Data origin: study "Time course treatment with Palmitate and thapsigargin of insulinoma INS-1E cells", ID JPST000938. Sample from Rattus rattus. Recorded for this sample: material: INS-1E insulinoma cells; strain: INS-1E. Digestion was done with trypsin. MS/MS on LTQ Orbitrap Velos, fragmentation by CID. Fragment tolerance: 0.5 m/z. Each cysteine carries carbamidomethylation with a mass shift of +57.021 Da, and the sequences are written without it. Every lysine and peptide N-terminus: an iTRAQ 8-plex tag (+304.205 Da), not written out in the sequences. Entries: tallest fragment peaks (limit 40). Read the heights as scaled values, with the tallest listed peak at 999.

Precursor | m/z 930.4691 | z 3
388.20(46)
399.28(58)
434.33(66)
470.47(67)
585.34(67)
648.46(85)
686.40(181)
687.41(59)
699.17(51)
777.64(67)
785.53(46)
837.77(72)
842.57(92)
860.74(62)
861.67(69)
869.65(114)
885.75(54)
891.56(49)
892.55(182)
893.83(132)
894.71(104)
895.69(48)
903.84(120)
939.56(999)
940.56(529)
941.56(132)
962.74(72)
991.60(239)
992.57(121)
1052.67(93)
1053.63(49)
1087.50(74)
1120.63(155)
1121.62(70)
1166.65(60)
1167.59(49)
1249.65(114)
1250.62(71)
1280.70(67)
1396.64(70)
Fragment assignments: 939.56 is y9; 940.56 is y9 isotope; 991.60 is b6; 892.55 is b5; 686.40 is y6; 1120.63 is b7; 992.57 is b6 isotope; 869.65 is b12 2+; 1249.65 is b8; 1052.67 is y10; 842.57 is y8; 648.46 is b3; 1250.62 is b8 isotope; 1121.62 is b7 isotope; 1396.64 is b9; 470.47 is y9 2+; 585.34 is y5; 1280.70 is y12; 434.33 is b1; 1166.65 is y11; 687.41 is y6 isotope; 399.28 is y3; 1053.63 is y10 isotope; 1167.59 is y11 isotope; 785.53 is y7
Putative peptide: ETIEDVEEM[Oxidation]LNNLPGVTSVHSR (almost certain)
Mods: oxidation on M9; Elemental formula: C110[13C]7H193N32[15N]O43S; Precursor error: -0.0 ppm; Bond coverage: 16 of 21; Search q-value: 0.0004; From protein: 26S proteasome non-ATPase regulatory subunit 13 (Psmd13, B0BN93); Neutral mass: 2788.385 Da; Stretches of unproven order: T2-I3, E4-D5, S18-V19, H20-R22